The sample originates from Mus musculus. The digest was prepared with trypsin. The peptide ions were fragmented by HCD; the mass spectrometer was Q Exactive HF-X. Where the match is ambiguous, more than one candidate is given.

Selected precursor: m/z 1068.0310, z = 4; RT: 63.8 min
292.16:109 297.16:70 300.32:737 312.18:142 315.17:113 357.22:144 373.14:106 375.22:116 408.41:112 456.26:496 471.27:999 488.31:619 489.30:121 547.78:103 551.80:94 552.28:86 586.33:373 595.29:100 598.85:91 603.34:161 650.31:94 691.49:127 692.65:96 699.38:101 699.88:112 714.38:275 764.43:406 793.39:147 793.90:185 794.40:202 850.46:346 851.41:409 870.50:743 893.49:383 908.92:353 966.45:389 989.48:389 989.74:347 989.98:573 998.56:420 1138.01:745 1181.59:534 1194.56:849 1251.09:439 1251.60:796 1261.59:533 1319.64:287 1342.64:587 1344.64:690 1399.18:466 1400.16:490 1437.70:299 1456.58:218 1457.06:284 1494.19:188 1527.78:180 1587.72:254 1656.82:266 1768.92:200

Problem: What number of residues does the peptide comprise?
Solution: Number of residues: 38.

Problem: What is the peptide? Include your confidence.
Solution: RLSNPPVENSSYKNDDDEDVIILEENSTPKPAVDLEVK
Assignment confidence: 0.99

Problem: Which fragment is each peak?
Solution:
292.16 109 int YK
297.16 70 int LSN-H2O
300.32 737 unknown
312.18 142 unknown
315.17 113 int LSN
357.22 144 b3+
373.14 106 int EEN
375.22 116 y3+
408.41 112 unknown
456.26 496 unknown
471.27 999 b4+
488.31 619 y4+
489.30 121 unknown
547.78 103 b10++
551.80 94 unknown
552.28 86 unknown
586.33 373 unknown
595.29 100 unknown
598.85 91 y11++
603.34 161 y5+
650.31 94 unknown
691.49 127 unknown
692.65 96 unknown
699.38 101 y13++
699.88 112 y13++ 13C
714.38 275 unknown
764.43 406 b7+
793.39 147 unknown
793.90 185 b14++
794.40 202 b14++ 13C
850.46 346 unknown
851.41 409 b15++
870.50 743 y8+
893.49 383 b8+
908.92 353 b16++
966.45 389 b17++
989.48 389 unknown
989.74 347 unknown
989.98 573 unknown
998.56 420 unknown
1138.01 745 b20++
1181.59 534 b11+
1194.56 849 b21++
1251.09 439 b22++
1251.60 796 b22++ 13C
1261.59 533 unknown
1319.64 287 unknown
1342.64 587 unknown
1344.64 690 b12+
1399.18 466 y25++
1400.16 490 unknown
1437.70 299 unknown
1456.58 218 unknown
1457.06 284 unknown
1494.19 188 unknown
1527.78 180 unknown
1587.72 254 b28++
1656.82 266 unknown
1768.92 200 y16+

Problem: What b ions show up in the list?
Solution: b3, b4, b7, b8, b10, b11, b12, b14, b15, b16, b17, b20, b21, b22 and b28.

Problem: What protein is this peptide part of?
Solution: MORC family CW-type zinc finger protein 3 (Morc3, F7BJB9), residues 561 to 598.

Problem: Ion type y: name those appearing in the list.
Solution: y3, y4, y5, y8, y11, y13, y16 and y25.